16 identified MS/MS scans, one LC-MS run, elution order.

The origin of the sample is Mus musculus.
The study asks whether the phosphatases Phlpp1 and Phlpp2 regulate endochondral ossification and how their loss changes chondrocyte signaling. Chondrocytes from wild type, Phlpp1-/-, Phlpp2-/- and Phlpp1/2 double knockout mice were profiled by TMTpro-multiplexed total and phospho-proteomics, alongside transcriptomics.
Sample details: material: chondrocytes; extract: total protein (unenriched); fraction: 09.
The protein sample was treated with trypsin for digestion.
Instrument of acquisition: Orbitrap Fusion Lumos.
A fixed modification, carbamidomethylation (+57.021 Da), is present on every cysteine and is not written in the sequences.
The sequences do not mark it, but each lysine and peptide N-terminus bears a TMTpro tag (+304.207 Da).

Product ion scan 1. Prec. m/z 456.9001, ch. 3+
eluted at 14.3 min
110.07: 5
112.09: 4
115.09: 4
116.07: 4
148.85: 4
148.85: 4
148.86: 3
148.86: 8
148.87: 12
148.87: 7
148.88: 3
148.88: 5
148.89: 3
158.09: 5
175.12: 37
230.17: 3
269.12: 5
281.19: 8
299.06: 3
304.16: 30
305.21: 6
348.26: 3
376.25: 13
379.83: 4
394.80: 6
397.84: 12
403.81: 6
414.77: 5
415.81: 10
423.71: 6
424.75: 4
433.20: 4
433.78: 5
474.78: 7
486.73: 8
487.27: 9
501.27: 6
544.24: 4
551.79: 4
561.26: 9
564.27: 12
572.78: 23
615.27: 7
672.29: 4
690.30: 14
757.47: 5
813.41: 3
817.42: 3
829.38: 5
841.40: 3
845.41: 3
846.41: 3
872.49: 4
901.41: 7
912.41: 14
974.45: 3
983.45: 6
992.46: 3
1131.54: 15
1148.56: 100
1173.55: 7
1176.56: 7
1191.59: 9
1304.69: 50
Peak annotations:
175.12: y1
304.16: y2
690.30: y5
376.25: b1
561.26: y4
1176.56: b7-H2O
305.21: tag ion
423.71: y6 2+
158.09: y1-NH3
829.38: y6-NH3
872.49: b5-CH4SO
112.09: imm(R-NH3)
544.24: y4-NH3
433.20: y3
672.29: y5-H2O
846.41: y6
348.26: a1
Proposed peptide: AM(+15.99)REQEER
Probability: 0.99
Not ruled out: -
Modified residues: oxidation on M2; Chemical formula: C48[13C]7H94N16[15N]2O20S; Theoretical neutral mass: 1367.6788 Da; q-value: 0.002; Observed mass: 1367.678 Da

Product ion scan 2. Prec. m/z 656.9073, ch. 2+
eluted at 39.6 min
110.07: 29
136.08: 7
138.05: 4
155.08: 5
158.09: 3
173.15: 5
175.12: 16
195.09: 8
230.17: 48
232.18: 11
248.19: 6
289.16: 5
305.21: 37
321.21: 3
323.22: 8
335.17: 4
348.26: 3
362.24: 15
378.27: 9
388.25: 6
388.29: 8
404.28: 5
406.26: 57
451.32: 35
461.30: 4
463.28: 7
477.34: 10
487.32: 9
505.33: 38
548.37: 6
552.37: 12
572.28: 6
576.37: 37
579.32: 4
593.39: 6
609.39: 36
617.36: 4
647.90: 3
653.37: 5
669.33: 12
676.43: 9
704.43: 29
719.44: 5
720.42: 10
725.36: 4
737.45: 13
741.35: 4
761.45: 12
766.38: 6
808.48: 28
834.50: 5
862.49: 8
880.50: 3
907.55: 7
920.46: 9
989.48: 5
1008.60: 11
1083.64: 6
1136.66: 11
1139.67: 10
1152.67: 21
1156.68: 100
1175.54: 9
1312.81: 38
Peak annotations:
406.26: b1
505.33: b2
1312.81: precursor
576.37: b3
305.21: tag ion
609.39: y3
451.32: y1
704.43: b4
808.48: y5
737.45: y4
761.45: b5
552.37: y2
477.34: a2
720.42: y4-NH3
378.27: a1
487.32: b2-H2O
676.43: a4
862.49: b6
907.55: y6
548.37: a3
834.50: a6
719.44: y4-H2O
647.90: precursor-H2O 2+
Proposed peptide: TVAQGTK
Probability: 0.99
Not ruled out: -
Modified residues: only the fixed ones; Chemical formula: C45[13C]14H103N11[15N]4O17; Theoretical neutral mass: 1311.8007 Da; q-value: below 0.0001; Observed mass: 1311.800 Da

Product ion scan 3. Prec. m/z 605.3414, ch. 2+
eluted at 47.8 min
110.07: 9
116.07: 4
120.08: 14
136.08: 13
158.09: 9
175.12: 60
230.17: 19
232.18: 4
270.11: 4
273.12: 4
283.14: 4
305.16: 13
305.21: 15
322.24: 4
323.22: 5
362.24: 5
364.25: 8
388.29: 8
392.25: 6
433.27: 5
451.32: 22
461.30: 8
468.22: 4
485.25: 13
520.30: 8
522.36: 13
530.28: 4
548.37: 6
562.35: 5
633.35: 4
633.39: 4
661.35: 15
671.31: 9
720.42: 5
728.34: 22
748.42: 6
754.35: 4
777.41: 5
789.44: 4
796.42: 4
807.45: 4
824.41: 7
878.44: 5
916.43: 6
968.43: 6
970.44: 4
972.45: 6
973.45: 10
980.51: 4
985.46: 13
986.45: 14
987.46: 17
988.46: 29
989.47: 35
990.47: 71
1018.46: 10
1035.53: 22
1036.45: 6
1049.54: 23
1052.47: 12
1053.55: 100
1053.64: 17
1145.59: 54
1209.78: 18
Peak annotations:
175.12: y1
305.21: tag ion
158.09: y1-NH3
520.30: b2
720.42: b4
433.27: b1
777.41: y7
789.44: b5-H2O
273.12: y2-NH3
633.39: b3
807.45: b5
Proposed peptide: QSLSSIDR
Probability: 0.90
Not ruled out: -
Modified residues: only the fixed ones; Chemical formula: C44[13C]7H89N13[15N]2O18; Theoretical neutral mass: 1208.6686 Da; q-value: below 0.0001; Observed mass: 1208.668 Da

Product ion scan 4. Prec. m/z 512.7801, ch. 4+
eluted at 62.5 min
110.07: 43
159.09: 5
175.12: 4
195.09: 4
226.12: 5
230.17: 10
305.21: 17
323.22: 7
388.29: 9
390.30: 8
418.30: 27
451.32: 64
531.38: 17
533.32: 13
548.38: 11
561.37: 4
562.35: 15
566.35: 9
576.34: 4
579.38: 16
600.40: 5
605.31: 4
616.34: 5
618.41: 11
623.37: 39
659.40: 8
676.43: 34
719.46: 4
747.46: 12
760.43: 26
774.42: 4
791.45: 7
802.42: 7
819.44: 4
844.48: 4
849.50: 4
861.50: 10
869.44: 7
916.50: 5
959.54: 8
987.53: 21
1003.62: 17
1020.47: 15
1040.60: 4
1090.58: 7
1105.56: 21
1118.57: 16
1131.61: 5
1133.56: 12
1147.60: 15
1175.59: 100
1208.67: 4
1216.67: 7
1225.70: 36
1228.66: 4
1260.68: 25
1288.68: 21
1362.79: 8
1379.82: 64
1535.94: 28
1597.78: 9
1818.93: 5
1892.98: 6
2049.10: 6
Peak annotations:
1175.59: b8
451.32: y1
110.07: imm(H)
623.37: y3
760.43: y4
1260.68: a9
1288.68: b9
987.53: b6
305.21: tag ion
1118.57: b7
1147.60: a8
566.35: y2
1597.78: b12
959.54: a6
802.42: b4-NH3
1090.58: a7
791.45: a4
616.34: b3-NH3
159.09: imm(W)
916.50: b5
576.34: b2
819.44: b4
Proposed peptide: RDGWPAMGIHGDK
Probability: 0.99
Not ruled out: -
Modified residues: only the fixed ones; Chemical formula: C78[13C]14H144N22[15N]4O24S; Theoretical neutral mass: 2047.0919 Da; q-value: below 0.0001; Observed mass: 2047.091 Da

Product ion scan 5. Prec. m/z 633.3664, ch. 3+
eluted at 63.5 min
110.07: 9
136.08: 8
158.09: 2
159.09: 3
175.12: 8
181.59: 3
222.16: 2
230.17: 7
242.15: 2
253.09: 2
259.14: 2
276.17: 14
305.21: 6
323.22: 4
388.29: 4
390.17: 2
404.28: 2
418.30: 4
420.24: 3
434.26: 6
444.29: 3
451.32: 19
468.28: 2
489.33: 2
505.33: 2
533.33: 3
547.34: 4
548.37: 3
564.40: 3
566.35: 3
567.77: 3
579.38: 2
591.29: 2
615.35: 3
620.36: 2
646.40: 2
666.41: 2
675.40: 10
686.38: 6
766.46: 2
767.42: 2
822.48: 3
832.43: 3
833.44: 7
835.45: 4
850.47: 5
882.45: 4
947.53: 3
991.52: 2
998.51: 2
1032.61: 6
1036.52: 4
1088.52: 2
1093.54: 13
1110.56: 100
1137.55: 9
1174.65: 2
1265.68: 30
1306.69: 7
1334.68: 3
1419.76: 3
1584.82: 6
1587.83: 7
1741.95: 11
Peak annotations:
451.32: y1
136.08: imm(Y)
1306.69: a8
305.21: tag ion
850.47: b4
822.48: a4
1419.76: y9-H2O
564.40: y2
1334.68: b8
947.53: b5
1174.65: b7
Proposed peptide: RPYEPINCIK
Probability: 0.90
Not ruled out: -
Modified residues: only the fixed ones; Chemical formula: C73[13C]14H142N18[15N]4O22S; Theoretical neutral mass: 1897.0741 Da; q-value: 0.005; Observed mass: 1897.077 Da

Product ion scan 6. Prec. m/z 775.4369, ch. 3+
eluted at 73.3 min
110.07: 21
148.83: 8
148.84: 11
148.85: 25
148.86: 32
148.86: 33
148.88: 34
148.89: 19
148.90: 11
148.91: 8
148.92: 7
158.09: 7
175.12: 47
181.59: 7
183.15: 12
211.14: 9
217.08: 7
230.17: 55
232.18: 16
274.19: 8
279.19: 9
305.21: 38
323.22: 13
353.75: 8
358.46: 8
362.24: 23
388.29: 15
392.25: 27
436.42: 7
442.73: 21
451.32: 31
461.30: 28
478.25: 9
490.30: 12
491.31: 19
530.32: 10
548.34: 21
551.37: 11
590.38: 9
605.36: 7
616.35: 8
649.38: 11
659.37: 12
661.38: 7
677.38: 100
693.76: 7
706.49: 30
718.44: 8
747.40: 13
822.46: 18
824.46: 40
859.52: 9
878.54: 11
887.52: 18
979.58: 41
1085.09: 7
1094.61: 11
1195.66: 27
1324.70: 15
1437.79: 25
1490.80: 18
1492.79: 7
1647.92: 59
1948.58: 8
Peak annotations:
677.38: b4
1647.92: y12
175.12: y1
979.58: y6
824.46: y12 2+
305.21: tag ion
706.49: y3
461.30: b2
1195.66: y8
1437.79: y10
362.24: b1
548.34: b3
887.52: b6
1324.70: y9
490.30: y6 2+
659.37: b4-H2O
183.15: internal-PL-CO
878.54: y5
1094.61: y7
649.38: a4
530.32: b3-H2O
859.52: a6
211.14: internal-PL
353.75: y3 2+
274.19: y2
158.09: y1-NH3
217.08: internal-SE
605.36: internal-GDK
Proposed peptide: GVSEPLLETDTGDKVR
Probability: 0.99
Not ruled out: -
Modified residues: only the fixed ones; Chemical formula: C88[13C]14H172N22[15N]4O34; Theoretical neutral mass: 2323.2880 Da; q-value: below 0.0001; Observed mass: 2323.289 Da

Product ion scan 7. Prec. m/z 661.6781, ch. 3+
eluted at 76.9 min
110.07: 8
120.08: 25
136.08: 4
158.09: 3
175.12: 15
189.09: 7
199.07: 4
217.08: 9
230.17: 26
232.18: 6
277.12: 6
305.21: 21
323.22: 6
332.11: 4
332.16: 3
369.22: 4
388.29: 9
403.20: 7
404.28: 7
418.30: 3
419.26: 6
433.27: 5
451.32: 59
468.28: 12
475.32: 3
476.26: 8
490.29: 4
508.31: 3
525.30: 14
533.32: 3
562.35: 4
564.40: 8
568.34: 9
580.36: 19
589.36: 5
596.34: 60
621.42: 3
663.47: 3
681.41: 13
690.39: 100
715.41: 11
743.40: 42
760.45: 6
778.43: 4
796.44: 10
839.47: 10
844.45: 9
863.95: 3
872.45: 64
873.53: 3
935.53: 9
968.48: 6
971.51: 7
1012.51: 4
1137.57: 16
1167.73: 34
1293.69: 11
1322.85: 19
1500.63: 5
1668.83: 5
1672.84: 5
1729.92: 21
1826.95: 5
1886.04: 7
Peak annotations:
872.45: b5
596.34: b3
451.32: y1
743.40: b4
120.08: imm(F)
305.21: tag ion
580.36: y2
525.30: b2
681.41: y3
468.28: b1
715.41: a4
796.44: y4
844.45: a5
568.34: a3
217.08: internal-SE
189.09: internal-SE-CO
971.51: b6
277.12: internal-FE
562.35: y2-H2O
136.08: imm(Y)
199.07: internal-SE-H2O
778.43: y4-H2O
1012.51: y6
332.11: internal-SED
Proposed peptide: YGAFEVSEDTEK
Probability: 0.99
Not ruled out: -
Modified residues: only the fixed ones; Chemical formula: C76[13C]14H137N15[15N]4O30; Theoretical neutral mass: 1982.0130 Da; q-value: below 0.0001; Observed mass: 1982.012 Da

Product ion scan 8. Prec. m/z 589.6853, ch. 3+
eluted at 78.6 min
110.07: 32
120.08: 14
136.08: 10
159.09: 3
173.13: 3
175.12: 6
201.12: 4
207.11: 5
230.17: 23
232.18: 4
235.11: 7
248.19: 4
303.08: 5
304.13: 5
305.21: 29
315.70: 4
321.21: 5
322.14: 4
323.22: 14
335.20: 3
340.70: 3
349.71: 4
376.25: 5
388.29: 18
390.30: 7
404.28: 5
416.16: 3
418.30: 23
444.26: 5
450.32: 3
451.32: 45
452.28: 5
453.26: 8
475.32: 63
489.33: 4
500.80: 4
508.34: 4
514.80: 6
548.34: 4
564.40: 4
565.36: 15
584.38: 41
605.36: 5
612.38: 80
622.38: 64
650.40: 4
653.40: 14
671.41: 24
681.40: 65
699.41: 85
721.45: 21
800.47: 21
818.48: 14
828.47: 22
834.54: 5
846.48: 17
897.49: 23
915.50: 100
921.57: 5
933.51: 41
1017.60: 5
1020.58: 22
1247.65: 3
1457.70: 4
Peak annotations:
915.50: b6-H2O
699.41: b4
612.38: b3
681.40: b4-H2O
622.38: y3
475.32: b2
451.32: y1
933.51: b6
584.38: a3
110.07: imm(H)
305.21: tag ion
671.41: a4
418.30: b1
828.47: b5-H2O
721.45: y4
846.48: b5
565.36: y2
818.48: a5
120.08: imm(F)
390.30: a1
235.11: internal-SF
514.80: b7-H2O 2+
207.11: internal-SF-CO
605.36: y3-NH3
304.13: internal-SFS-H2O
921.57: y6
452.28: y6-H2O 2+
834.54: y5
201.12: internal-SL
322.14: internal-SFS
548.34: y2-NH3
173.13: internal-SL-CO
Proposed peptide: LGHSFSLVGNK
Probability: 0.99
Not ruled out: -
Modified residues: only the fixed ones; Chemical formula: C68[13C]14H133N17[15N]4O21; Theoretical neutral mass: 1766.0336 Da; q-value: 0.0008; Observed mass: 1766.034 Da

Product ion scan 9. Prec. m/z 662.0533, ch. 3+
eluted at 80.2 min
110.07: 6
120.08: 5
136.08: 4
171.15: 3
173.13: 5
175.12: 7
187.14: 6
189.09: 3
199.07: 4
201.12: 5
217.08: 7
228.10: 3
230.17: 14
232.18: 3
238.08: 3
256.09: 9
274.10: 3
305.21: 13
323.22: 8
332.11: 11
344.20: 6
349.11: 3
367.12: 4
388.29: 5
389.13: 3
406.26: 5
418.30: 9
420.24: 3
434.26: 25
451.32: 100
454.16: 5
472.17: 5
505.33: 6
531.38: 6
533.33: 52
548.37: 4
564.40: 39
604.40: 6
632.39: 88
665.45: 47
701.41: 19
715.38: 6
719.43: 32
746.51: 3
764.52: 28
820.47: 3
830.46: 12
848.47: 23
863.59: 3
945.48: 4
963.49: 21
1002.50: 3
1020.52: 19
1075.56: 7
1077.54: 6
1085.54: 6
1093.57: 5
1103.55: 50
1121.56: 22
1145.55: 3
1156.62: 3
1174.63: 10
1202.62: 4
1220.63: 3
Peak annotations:
451.32: y1
632.39: b3
533.33: b2
1103.55: b8-H2O
665.45: y3
564.40: y2
719.43: b4
764.52: y4
434.26: b1
848.47: b5
1121.56: b8
963.49: b6
701.41: b4-H2O
1020.52: b7
305.21: tag ion
830.46: b5-H2O
332.11: internal-SED
256.09: internal-DGT-H2O
217.08: internal-SE
604.40: a3
505.33: a2
201.12: internal-TV
1093.57: a8
406.26: a1
173.13: internal-TV-CO
945.48: b6-H2O
1202.62: b9-H2O
199.07: internal-SE-H2O
1002.50: b7-H2O
274.10: internal-DGT
820.47: a5
389.13: internal-SEDG
746.51: y4-H2O
863.59: y5
189.09: internal-SE-CO
1220.63: b9
Proposed peptide: EVVSEDGTVVTIK
Probability: 0.99
Not ruled out: -
Modified residues: only the fixed ones; Chemical formula: C75[13C]14H152N16[15N]4O29; Theoretical neutral mass: 1983.1385 Da; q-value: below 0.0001; Observed mass: 1983.138 Da

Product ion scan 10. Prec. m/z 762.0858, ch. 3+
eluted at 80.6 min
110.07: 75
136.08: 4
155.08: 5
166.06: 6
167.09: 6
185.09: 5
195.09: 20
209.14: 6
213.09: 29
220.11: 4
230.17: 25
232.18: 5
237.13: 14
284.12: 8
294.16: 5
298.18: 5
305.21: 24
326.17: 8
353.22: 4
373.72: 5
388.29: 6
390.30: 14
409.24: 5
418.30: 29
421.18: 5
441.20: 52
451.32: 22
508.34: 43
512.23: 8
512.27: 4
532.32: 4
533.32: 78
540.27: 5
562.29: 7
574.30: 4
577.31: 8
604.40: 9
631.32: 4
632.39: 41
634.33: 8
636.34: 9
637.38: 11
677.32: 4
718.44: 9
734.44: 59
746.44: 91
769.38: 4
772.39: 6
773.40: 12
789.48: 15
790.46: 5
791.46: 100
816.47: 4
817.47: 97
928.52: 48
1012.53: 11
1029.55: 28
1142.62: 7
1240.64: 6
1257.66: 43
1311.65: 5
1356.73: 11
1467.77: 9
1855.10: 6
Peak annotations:
791.46: y5
817.47: b5
746.44: b4
533.32: b2
110.07: imm(H)
734.44: y4
441.20: internal-PDID
928.52: y6
1257.66: b9
508.34: y2
632.39: b3
213.09: internal-PD
418.30: b1
1029.55: b7
305.21: tag ion
451.32: y1
195.09: internal-HG
789.48: a5
390.30: a1
237.13: internal-VH
637.38: y3
1356.73: b10
1012.53: b7-NH3
1467.77: y11
718.44: a4
604.40: a3
284.12: internal-APD
326.17: internal-PDI
1142.62: precursor 2+
167.09: internal-HG-CO
209.14: internal-VH-CO
1240.64: b9-NH3
421.18: internal-HGPE
155.08: internal-GP
540.27: internal-PDIDV
294.16: internal-VHG
185.09: internal-PD-CO
677.32: internal-PDIDVH
Proposed peptide: LDVNAPDIDVHGPEGK
Probability: 0.99
Not ruled out: -
Modified residues: only the fixed ones; Chemical formula: C88[13C]14H164N22[15N]4O32; Theoretical neutral mass: 2283.2356 Da; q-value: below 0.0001; Observed mass: 2283.236 Da

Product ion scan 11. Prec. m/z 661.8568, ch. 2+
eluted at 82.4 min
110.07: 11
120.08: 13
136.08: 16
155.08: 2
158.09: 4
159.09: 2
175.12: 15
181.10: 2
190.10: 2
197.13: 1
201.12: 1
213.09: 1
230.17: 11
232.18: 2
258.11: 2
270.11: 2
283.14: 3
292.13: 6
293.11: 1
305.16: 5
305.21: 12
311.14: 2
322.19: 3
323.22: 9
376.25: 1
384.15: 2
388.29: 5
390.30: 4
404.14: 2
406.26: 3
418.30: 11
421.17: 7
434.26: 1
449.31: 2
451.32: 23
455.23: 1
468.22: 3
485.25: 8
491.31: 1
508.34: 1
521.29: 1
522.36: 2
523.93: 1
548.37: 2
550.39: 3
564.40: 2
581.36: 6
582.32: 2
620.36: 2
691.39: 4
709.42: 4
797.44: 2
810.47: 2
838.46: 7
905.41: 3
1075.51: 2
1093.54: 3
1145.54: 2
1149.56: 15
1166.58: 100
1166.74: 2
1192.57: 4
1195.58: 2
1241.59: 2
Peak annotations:
136.08: imm(Y)
175.12: y1
120.08: imm(F)
305.21: tag ion
418.30: b1
485.25: y3
838.46: b4
421.17: internal-YQE
581.36: b2
305.16: y2-NH3
709.42: b3
158.09: y1-NH3
390.30: a1
905.41: y6
322.19: y2
468.22: y3-NH3
810.47: a4
Proposed peptide: LYQEYFR
Probability: 0.99
Not ruled out: -
Modified residues: only the fixed ones; Chemical formula: C57[13C]7H92N12[15N]2O16; Theoretical neutral mass: 1321.6991 Da; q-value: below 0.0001; Observed mass: 1321.699 Da

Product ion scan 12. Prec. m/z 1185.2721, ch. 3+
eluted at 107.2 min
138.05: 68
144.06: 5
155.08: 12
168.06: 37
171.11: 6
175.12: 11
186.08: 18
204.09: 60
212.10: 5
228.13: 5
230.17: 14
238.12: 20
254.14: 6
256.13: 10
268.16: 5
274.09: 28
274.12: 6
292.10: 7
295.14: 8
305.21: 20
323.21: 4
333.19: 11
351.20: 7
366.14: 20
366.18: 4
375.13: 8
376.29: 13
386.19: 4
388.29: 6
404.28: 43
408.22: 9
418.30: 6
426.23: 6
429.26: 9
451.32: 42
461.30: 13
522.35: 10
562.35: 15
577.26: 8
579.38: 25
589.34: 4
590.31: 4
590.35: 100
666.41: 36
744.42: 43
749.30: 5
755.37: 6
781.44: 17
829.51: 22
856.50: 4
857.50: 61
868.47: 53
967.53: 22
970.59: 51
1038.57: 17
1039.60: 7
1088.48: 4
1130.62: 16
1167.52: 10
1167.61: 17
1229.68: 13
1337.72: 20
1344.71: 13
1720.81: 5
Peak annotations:
590.35: b3
857.50: b6
868.47: y6
970.59: b7
744.42: b5
404.28: b1
451.32: y1
666.41: y4
579.38: y3
829.51: a6
967.53: y7
1337.72: y11
305.21: tag ion
238.12: internal-PGT-H2O
781.44: y5
1167.61: y9
1038.57: y8
1130.62: b8
562.35: a3
1229.68: b9
376.29: a1
1344.71: b10
461.30: b2
155.08: internal-PG
256.13: internal-PGT
522.35: y2
375.13: internal-CVD
274.12: internal-LC
426.23: internal-PGTLG
171.11: internal-GI
212.10: internal-GPG
268.16: internal-PGI
1720.81: b13
Proposed peptide: VGEPGILCVDCSEAGPGTLGLEAVSDSGAK
Probability: 0.99
Not ruled out: -
Modified residues: only the fixed ones; Chemical formula: C138[13C]14H251N35[15N]4O53S2; Theoretical neutral mass: 3552.7937 Da; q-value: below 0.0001; Observed mass: 3552.794 Da

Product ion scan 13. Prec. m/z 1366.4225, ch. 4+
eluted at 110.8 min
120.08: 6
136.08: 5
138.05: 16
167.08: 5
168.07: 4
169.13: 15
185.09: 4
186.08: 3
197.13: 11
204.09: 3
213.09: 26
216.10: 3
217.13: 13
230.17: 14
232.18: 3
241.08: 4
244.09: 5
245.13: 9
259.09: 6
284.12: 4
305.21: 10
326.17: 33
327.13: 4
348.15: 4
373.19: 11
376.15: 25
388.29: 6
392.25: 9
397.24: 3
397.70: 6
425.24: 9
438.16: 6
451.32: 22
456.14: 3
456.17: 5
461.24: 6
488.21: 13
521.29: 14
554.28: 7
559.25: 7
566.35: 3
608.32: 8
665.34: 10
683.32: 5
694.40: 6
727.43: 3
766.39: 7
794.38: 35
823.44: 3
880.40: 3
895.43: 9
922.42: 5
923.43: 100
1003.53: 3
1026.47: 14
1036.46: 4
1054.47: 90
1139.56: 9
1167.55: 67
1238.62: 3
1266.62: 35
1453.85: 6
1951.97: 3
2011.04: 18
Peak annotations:
923.43: b6
1054.47: b7
1167.55: b8
794.38: b5
1266.62: b9
326.17: internal-PVE
213.09: internal-PD
376.15: internal-PDY
451.32: y1
2011.04: y12
169.13: internal-VP-CO
1026.47: a7
521.29: b2
488.21: internal-PFQD
217.13: internal-PF-CO
197.13: internal-VP
373.19: internal-PFQ
305.21: tag ion
665.34: b4
895.43: a6
245.13: internal-PF
1139.56: a8
392.25: b1
425.24: internal-PVEV
608.32: b3
554.28: internal-PVEVE
559.25: internal-PFQDA
766.39: a5
1453.85: y7
120.08: imm(F)
694.40: y3
259.09: internal-EE
167.08: internal-SP-H2O
683.32: internal-PVEVEE
244.09: internal-QD
136.08: imm(Y)
241.08: internal-EE-H2O
185.09: internal-SP
1036.46: b7-H2O
284.12: internal-DAP
216.10: internal-NT
566.35: y2
1238.62: a9
823.44: y4
1003.53: internal-PTKEQD
727.43: y7 2+
Proposed peptide: SESGEEMLVPFQDAPVEVEENTELPDYLPEDESPTKEQDK
Probability: 0.90
Not ruled out: -
Modified residues: only the fixed ones; Chemical formula: C219[13C]21H372N48[15N]6O87S; Theoretical neutral mass: 5461.6592 Da; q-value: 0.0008; Observed mass: 5461.661 Da

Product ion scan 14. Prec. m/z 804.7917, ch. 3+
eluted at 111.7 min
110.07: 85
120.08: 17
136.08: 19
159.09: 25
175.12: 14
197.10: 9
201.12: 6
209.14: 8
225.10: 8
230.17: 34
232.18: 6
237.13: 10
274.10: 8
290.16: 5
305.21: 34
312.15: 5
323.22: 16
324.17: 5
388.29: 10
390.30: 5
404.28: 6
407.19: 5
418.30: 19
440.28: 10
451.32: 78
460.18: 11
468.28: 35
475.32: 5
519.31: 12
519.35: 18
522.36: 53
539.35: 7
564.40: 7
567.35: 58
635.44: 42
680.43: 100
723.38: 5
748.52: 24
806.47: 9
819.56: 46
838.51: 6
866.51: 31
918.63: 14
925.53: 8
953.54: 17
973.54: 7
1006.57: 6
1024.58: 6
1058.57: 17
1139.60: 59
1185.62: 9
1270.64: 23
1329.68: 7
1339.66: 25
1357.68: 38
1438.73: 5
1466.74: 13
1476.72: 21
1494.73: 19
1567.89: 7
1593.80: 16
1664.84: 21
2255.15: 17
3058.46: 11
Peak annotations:
680.43: b3
110.07: imm(H)
451.32: y1
1139.60: b7
567.35: b2
522.36: y2
819.56: y5
635.44: y3
1357.68: b9
468.28: b1
305.21: tag ion
866.51: b4
1339.66: b9-H2O
159.09: imm(W)
748.52: y4
1270.64: b8
1664.84: b12
1476.72: b10-H2O
136.08: imm(Y)
1494.73: b10
953.54: b5
1593.80: b11
918.63: y6
1466.74: a10
460.18: internal-WSAD
237.13: internal-HV
440.28: a1
197.10: internal-SH-CO
209.14: internal-HV-CO
274.10: internal-SAD
225.10: internal-SH
1329.68: a9
539.35: a2
1024.58: b6
1006.57: b6-H2O
838.51: a4
324.17: internal-SHV
Proposed peptide: YVIWSADMSHVALLAK
Probability: 0.99
Not ruled out: -
Modified residues: only the fixed ones; Chemical formula: C100[13C]14H180N22[15N]4O28S; Theoretical neutral mass: 2411.3532 Da; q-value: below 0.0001; Observed mass: 2411.353 Da

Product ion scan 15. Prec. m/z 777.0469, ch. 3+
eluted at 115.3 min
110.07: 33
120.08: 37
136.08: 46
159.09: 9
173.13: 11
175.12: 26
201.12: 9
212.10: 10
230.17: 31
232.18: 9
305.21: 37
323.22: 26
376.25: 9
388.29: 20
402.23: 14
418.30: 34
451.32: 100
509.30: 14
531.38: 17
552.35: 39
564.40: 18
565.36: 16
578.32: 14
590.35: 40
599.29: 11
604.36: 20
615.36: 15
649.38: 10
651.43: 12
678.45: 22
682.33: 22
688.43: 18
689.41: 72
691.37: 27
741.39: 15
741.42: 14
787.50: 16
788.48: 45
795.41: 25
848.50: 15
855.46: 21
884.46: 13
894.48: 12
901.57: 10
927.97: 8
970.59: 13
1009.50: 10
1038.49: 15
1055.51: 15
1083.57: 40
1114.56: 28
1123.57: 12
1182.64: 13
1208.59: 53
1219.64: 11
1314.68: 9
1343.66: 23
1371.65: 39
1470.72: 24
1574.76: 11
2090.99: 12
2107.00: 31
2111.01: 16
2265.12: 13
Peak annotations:
1208.59: b8
136.08: imm(Y)
1371.65: b9
120.08: imm(F)
305.21: tag ion
1114.56: y9-CH4SO
691.37: b3
175.12: y1
795.41: y6-CH4SO
1470.72: b10
1343.66: a9
682.33: y5-CH4SO
1038.49: b6
894.48: y7-CH4SO
599.29: y4
1574.76: y13-CH4SO
1314.68: y11-CH4SO
Proposed peptide: RDDMESLGYVLM(+15.99)YFNR
Probability: 0.90
Not ruled out: -
Modified residues: oxidation on M12; Chemical formula: C96[13C]7H158N24[15N]2O31S2; Theoretical neutral mass: 2328.1203 Da; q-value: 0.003; Observed mass: 2328.119 Da

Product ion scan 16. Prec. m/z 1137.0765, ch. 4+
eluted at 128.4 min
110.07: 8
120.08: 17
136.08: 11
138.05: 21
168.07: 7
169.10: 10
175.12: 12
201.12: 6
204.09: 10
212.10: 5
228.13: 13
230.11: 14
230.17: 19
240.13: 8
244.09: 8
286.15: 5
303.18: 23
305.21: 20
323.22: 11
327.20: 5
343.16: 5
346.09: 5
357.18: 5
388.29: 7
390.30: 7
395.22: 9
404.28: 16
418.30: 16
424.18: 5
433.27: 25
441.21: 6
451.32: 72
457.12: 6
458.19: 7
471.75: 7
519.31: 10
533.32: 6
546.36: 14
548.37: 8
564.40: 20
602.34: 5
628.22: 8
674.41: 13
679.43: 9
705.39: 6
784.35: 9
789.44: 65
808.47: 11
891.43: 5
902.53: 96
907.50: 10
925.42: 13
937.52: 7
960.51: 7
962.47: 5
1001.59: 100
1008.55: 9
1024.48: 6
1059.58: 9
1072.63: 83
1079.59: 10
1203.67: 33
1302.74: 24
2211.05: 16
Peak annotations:
1001.59: b6
902.53: b5
1072.63: b7
451.32: y1
789.44: b4
1203.67: b8
433.27: b1
1302.74: b9
305.21: tag ion
564.40: y2
120.08: imm(F)
230.11: internal-TQ
546.36: b2
228.13: internal-VQ
674.41: b3
136.08: imm(Y)
808.47: y4
1079.59: y7
169.10: internal-PA
1008.55: y6
679.43: y3
240.13: internal-PAA
244.09: internal-QD
937.52: y5
458.19: internal-VQDD
441.21: internal-PAASN
357.18: internal-LQD
343.16: internal-VQD
212.10: internal-TQ-H2O
327.20: internal-QVV
346.09: internal-DDD
Proposed peptide: QLQDLVAMVQDDDATQVVVPAASNLDDFYAAEEDIK
Probability: 0.90
Not ruled out: -
Modified residues: only the fixed ones; Chemical formula: C186[13C]14H316N44[15N]4O69S; Theoretical neutral mass: 4544.2766 Da; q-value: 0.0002; Observed mass: 4544.277 Da